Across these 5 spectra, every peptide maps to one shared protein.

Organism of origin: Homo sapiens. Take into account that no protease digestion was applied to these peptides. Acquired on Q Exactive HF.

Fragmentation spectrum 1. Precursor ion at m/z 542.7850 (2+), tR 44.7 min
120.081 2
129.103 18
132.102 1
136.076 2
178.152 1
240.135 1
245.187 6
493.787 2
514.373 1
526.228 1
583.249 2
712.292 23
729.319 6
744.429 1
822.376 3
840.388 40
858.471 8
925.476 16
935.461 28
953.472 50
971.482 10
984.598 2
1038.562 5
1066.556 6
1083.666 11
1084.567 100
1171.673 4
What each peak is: {"132.102": "y1", "245.187": "y2", "526.228": "b4", "583.249": "b5", "712.292": "b6", "840.388": "b7", "953.472": "b8", "822.376": "b7-H2O", "935.461": "b8-H2O", "925.476": "a8", "1084.567": "precursor"}
Suggested sequence: (-17.03)-QEREGEKLI
Assignment confidence: 99%

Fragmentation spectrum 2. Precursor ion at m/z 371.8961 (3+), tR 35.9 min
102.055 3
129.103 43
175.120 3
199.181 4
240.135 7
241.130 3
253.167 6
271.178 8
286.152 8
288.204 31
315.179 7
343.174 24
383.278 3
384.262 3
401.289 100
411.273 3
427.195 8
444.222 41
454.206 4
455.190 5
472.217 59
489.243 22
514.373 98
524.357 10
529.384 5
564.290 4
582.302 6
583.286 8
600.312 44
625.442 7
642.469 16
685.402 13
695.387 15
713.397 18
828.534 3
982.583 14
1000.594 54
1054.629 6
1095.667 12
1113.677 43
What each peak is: {"288.204": "y2", "401.289": "y3", "514.373": "y4", "642.469": "y5", "828.534": "y7", "286.152": "b2", "343.174": "b3", "472.217": "b4", "600.312": "b5", "713.397": "b6", "982.583": "b8", "271.178": "y2-NH3", "383.278": "y3-H2O", "384.262": "y3-NH3", "625.442": "y5-NH3", "454.206": "b4-H2O", "455.190": "b4-NH3", "582.302": "b5-H2O", "583.286": "b5-NH3", "695.387": "b6-H2O", "315.179": "a3", "444.222": "a4", "685.402": "a6", "1113.677": "precursor", "102.055": "immonium E"}
Suggested sequence: REGEKLIRL
Assignment confidence: 99%

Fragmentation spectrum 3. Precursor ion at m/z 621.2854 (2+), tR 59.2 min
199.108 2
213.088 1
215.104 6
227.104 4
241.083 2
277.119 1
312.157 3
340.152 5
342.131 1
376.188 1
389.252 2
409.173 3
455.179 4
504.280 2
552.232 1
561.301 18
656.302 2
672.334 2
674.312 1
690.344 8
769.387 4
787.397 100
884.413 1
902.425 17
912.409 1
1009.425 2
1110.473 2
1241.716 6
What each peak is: {"389.252": "y3", "504.280": "y4", "561.301": "y5", "690.344": "y6", "787.397": "y7", "902.425": "y8", "241.083": "b2", "340.152": "b3", "455.179": "b4", "552.232": "b5", "1009.425": "b9", "1110.473": "b10", "672.334": "y6-H2O", "769.387": "y7-H2O", "884.413": "y8-H2O", "213.088": "a2", "312.157": "a3", "199.108": "int. PE-CO", "215.104": "int. VD", "227.104": "int. PE", "342.131": "int. DPE", "656.302": "int. PEGDRT"}
Suggested sequence: (-17.03)-QEVDPEGDRTI
Assignment confidence: 99%

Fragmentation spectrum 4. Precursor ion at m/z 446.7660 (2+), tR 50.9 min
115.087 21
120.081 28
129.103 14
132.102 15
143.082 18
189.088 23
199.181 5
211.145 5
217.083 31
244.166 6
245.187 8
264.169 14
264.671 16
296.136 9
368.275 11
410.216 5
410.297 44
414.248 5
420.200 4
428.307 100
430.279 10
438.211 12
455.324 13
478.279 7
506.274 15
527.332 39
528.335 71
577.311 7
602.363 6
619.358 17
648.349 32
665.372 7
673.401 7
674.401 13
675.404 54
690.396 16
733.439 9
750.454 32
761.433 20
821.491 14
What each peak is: {"132.102": "y1", "245.187": "y2", "455.324": "y4", "750.454": "y7", "821.491": "y8", "143.082": "b2", "438.211": "b5", "648.349": "b7", "761.433": "b8", "420.200": "b5-H2O", "115.087": "a2", "410.216": "a5", "733.439": "a8", "296.136": "int. ASH"}
Suggested sequence: AAASHPLLL
Assignment confidence: 99%

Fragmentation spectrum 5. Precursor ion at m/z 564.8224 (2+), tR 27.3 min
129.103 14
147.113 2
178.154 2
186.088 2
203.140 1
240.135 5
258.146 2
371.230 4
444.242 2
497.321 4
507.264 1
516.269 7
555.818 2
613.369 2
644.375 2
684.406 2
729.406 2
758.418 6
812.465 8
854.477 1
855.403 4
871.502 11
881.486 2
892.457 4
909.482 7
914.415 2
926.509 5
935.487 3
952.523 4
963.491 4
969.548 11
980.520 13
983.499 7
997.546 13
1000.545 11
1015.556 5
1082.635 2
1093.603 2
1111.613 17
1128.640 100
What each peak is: {"203.140": "y2", "644.375": "y6", "758.418": "y7", "871.502": "y8", "1000.545": "y9", "258.146": "b2", "371.230": "b3", "613.369": "b5", "684.406": "b6", "812.465": "b7", "926.509": "b8", "997.546": "b9", "854.477": "y8-NH3", "240.135": "b2-H2O", "909.482": "b8-NH3", "980.520": "b9-NH3", "969.548": "a9", "555.818": "precursor-H2O++", "1128.640": "precursor"}
Suggested sequence: KEINKAQNAI
Assignment confidence: 99%

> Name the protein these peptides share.
Interferon-induced GTP-binding protein Mx1 (MX1, P20591).

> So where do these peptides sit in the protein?
AAASHPLLL (14-22), KEINKAQNAI (141-150), QEVDPEGDRTI (233-243), QEREGEKLI (513-521), REGEKLIRL (515-523).

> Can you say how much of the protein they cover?
Out of 662 residues, 41; that is 6%.